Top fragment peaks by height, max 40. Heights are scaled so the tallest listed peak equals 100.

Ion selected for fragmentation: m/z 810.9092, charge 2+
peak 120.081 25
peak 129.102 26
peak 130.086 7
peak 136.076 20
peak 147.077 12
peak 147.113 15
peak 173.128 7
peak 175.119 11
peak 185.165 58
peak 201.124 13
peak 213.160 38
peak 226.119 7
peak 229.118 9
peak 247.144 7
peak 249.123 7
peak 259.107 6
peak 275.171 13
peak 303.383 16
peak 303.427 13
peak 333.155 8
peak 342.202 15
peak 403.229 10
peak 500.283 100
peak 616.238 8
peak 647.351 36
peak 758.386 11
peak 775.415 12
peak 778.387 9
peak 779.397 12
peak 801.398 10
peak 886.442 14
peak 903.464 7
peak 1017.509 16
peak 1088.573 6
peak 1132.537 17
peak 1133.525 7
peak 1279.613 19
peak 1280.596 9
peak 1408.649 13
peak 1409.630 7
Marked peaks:
| m/z | ion |
|---|---|
| 147.113 | y1+ +K |
| 275.171 | y3+ +GA |
| 403.229 | y5+ +GA |
| 500.283 | y6+ +P |
| 647.351 | y7+ +F |
| 775.415 | y8+ +Q |
| 903.464 | y9+ +Q |
| 1017.509 | y10+ +N |
| 1132.537 | y11+ +D |
| 1279.613 | y12+ +F |
| 1408.649 | y13+ +E |
| 213.160 | b2+ +LV |
| 342.202 | b3+ +E |
| 129.102 | y1-H2O+ |
| 130.086 | y1-NH3+ |
| 201.124 | y2-NH3+ |
| 758.386 | y8-NH3+ |
| 886.442 | y9-NH3+ |
| 185.165 | a2+ |
| 226.119 | int(PGA) |
| 229.118 | int(VE) |
| 120.081 | immonium F |
Top candidate: LVEFDNQQFPGAGAK [0.99]
Modifications: none | Elemental formula: C73H109N19O23 | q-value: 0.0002 | Protein: LDLR chaperone MESD (Mesdc2, A0A2B4SLW7) | Protein's organism: Stylophora pistillata | Neutral mass: 1619.804 Da | Order taken from the database: L1-V2, G11-A12, G13-A14

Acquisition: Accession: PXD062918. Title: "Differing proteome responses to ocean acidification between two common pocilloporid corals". Biological source: Stylophora pistillata. The study asks how two pocilloporid corals, Stylophora pistillata and Pocillopora damicornis, adjust their proteomes to ocean acidification. Colonies were kept for about two months in seawater at control (~480 ppm), moderate (~940 ppm) or high (~2800 ppm) pCO2, and whole-body tissue was analysed by label-free quantitative proteomics with three or more replicates per species and treatment. Proteins were cut into peptides with trypsin. Fragment ions were generated by HCD.